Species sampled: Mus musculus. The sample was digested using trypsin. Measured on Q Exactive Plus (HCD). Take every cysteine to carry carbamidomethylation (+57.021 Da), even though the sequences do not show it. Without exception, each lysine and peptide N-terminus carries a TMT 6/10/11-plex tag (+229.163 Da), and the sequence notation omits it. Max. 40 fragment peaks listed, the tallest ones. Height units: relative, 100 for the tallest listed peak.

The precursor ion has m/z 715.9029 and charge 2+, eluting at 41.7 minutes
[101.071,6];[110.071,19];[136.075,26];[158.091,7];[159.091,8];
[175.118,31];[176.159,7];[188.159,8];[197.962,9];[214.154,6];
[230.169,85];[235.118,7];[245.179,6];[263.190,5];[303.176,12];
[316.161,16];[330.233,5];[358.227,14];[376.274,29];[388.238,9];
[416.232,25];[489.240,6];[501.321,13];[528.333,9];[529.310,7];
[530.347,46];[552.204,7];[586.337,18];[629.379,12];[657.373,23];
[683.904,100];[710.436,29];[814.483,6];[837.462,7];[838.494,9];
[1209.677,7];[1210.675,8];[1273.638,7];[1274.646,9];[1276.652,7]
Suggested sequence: GQ[+0.9840]IGAPM[+15.9949]PGK (95%)
Molecular formula: C57[13C]8H109N13[15N]2O18S
Explained intensity: 62%
Bonds covered: 6 of 9
Residues the ladder does not order: G1-Q2, P6-M7, P8-G9
Annotation: 230.169 (cleaved tag) | 376.274 (y1) | 388.238 (a2) | 416.232 (b2) | 501.321 (a3) | 529.310 (b3) | 530.347 (y3) | 586.337 (b4) | 629.379 (a5) | 657.373 (b5) | 683.904 (prec-CH4SO^2) | 710.436 (y5-CH4SO) | 837.462 (b7-CH4SO) | 838.494 (y7-CH4SO)